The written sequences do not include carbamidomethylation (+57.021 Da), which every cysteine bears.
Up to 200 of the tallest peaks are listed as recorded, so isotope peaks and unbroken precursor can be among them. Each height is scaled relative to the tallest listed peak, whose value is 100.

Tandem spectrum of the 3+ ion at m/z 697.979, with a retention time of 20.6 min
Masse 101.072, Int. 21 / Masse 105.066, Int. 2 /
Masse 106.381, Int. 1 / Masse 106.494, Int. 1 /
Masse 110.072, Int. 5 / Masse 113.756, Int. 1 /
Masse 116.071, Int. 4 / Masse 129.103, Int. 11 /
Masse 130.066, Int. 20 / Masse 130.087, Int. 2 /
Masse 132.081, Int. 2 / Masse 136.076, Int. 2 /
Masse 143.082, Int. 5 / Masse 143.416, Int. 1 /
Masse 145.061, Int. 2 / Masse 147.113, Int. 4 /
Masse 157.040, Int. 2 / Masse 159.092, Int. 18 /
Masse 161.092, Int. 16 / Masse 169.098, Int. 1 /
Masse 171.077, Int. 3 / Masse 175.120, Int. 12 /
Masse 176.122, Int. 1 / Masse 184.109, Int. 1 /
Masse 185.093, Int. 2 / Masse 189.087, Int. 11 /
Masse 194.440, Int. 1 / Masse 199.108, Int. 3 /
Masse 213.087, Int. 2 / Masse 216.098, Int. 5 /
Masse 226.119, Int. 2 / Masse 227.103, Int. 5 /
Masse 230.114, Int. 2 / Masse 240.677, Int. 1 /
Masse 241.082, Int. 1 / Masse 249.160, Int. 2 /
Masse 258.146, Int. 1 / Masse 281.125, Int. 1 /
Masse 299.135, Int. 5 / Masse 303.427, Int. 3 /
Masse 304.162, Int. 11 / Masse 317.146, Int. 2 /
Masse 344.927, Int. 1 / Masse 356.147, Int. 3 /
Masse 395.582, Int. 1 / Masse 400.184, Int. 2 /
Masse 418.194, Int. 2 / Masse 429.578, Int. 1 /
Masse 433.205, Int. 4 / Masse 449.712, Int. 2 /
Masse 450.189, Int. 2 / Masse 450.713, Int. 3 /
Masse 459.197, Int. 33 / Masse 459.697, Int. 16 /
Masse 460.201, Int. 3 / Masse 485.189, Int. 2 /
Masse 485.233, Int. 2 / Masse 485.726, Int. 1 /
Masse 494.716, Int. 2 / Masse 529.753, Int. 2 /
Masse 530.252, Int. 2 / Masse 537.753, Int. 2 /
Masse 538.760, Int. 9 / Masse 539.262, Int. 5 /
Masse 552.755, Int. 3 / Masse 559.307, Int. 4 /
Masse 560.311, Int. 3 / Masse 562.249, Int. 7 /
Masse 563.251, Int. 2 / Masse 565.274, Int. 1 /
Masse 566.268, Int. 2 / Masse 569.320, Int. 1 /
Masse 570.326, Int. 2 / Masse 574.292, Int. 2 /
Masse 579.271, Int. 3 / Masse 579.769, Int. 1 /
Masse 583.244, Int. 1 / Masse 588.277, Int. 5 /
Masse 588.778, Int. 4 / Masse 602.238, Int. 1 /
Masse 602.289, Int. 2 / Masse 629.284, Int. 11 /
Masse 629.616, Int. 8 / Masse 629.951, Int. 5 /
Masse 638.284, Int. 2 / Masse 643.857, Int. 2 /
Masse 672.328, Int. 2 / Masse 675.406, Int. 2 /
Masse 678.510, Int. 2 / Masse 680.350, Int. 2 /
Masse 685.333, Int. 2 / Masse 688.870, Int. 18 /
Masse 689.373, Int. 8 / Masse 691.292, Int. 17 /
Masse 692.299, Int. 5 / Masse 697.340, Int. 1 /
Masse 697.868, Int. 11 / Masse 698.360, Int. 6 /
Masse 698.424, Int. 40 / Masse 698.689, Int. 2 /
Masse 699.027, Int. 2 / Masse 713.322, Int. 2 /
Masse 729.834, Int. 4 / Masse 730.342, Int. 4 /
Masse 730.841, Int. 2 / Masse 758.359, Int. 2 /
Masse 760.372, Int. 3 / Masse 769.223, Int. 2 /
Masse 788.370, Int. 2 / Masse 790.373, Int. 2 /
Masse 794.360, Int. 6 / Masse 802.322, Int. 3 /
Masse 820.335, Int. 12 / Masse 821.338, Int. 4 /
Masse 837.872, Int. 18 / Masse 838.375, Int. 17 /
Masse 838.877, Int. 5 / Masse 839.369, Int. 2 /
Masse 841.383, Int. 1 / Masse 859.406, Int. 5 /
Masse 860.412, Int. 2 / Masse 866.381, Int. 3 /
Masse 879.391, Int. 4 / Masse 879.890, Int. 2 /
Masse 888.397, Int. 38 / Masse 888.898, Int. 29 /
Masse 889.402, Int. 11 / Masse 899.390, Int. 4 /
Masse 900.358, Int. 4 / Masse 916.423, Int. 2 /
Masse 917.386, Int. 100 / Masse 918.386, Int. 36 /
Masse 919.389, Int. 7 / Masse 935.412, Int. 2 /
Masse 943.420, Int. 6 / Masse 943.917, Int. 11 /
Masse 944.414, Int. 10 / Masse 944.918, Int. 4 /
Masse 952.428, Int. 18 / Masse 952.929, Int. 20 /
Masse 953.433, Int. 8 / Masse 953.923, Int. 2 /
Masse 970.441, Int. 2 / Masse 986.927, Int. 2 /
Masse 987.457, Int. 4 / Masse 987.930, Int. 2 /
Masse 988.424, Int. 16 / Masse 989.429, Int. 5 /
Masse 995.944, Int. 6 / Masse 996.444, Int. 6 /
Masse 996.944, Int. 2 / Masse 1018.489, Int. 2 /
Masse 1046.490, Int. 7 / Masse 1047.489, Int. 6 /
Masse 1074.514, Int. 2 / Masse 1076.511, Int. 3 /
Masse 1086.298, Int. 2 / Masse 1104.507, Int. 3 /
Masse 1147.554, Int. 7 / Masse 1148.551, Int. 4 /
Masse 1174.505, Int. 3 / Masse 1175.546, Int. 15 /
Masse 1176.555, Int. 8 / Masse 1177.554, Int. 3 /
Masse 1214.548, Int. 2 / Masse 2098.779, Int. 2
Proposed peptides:
* TSQTSERQWAPEEEEER | 99%
Formula: C85H130N26O36
Monoisotopic mass: 2090.9141 Da
Intensity explained: 69%
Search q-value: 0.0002
Measured neutral mass: 2090.915 Da
Fragment ions: 101.072: Q immonium, 159.092: W immonium, 161.092: a(2), 169.098: internal-AP, 171.077: b(2)-18, 175.120: y(1), 176.122: y(1) iso1, 189.087: b(2), 199.108: internal-PE-28, 216.098: internal-SQ, 227.103: internal-PE, 230.114: internal-QT, 299.135: b(3)-18, 304.162: y(2), 317.146: b(3), 356.147: internal-PEE, 400.184: b(4)-18, 418.194: b(4), 433.205: y(3), 450.189: y(7)-18(2+), 450.713: b(8)-18(2+), 459.197: y(7)(2+), 459.697: y(7)(2+) iso1, 460.201: y(7)(2+) iso2, 485.189: internal-PEEE, 494.716: y(8)(2+), 552.755: b(9)(2+), 562.249: y(4), 563.251: y(4) iso1, 579.271: b(10)-18(2+), 579.769: b(10)-18(2+) iso1, 588.277: b(10)(2+), 588.778: b(10)(2+) iso1, 691.292: y(5), 692.299: y(5) iso1, 729.834: y(11)(2+), 730.342: y(11)(2+) iso1, 730.841: y(11)(2+) iso2, 790.373: b(7), 794.360: y(12)(2+), 802.322: y(6)-18, 820.335: y(6), 821.338: y(6) iso1, 837.872: y(13)(2+), 838.375: y(13)(2+) iso1, 838.877: y(13)(2+) iso2, 879.391: y(14)-18(2+), 879.890: y(14)-18(2+) iso1, 888.397: y(14)(2+), 888.898: y(14)(2+) iso1, 889.402: y(14)(2+) iso2, 900.358: y(7)-17, 917.386: y(7), 918.386: y(7) iso1, 919.389: y(7) iso2, 943.420: y(15)-18(2+), 943.917: y(15)-17(2+), 944.414: y(15)-17(2+) iso1, 944.918: y(15)-17(2+) iso2, 952.428: y(15)(2+), 952.929: y(15)(2+) iso1, 953.433: y(15)(2+) iso2, 988.424: y(8), 989.429: y(8) iso1, 995.944: y(16)(2+), 996.444: y(16)(2+) iso1, 996.944: y(16)(2+) iso2, 1076.511: a(9), 1104.507: b(9), 1147.554: a(10), 1148.551: a(10) iso1, 1174.505: y(9), 1175.546: b(10), 1176.555: b(10) iso1, 1177.554: b(10) iso2

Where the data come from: Proteins were subjected to digestion with trypsin. Mass spectrometer used: Q Exactive HF-X.